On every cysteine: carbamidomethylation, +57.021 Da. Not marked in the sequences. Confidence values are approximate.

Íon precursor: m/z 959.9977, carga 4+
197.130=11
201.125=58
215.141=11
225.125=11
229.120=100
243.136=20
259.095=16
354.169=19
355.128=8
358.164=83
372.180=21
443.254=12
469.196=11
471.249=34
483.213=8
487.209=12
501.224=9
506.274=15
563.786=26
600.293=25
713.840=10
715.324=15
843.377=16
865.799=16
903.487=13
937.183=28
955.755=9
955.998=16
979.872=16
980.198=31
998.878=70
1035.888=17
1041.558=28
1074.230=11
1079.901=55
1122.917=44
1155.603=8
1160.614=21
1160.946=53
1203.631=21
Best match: VEELEDQGQTLANVFILRLLENADDREATYMLK (good)
Modifications: none; Formula: C167H270N44O57S; Calculated mass: 3835.9302 Da; Explained intensity: 91%; Backbone bonds with an ion: 13 of 32; From protein: Ephexin-1 (NGEF, Q8N5V2); Precursor neutral mass: 3835.962 Da; Order taken from the database: V1-E2, A12-E21, N22-D24, R26-K33
Peak assignments: 197.13: internal TL-H2O; 201.13: a2; 215.14: internal TL; 225.13: internal EL-H2O; 229.12: b2; 243.14: internal EL; 259.10: internal EE; 354.17: internal EEL-H2O; 358.16: b3; 372.18: internal EEL; 443.25: a4; 471.25: b4; 487.21: internal ELED; 501.22: internal EELE; 506.27: y8++; 563.79: y9++; 600.29: b5; 713.84: y12++; 715.32: b6; 843.38: b7; 865.80: y22+++; 903.49: y23+++; 937.18: y24+++; 979.87: y25+++; 980.20: y25+++ iso1; 998.88: y26+++; 1041.56: y27+++; 1079.90: y28+++; 1122.92: y29+++; 1160.61: y30+++; 1160.95: y30+++ iso1; 1203.63: y31+++

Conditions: The material is from Homo sapiens. Enzyme: trypsin. Fragmentation by HCD.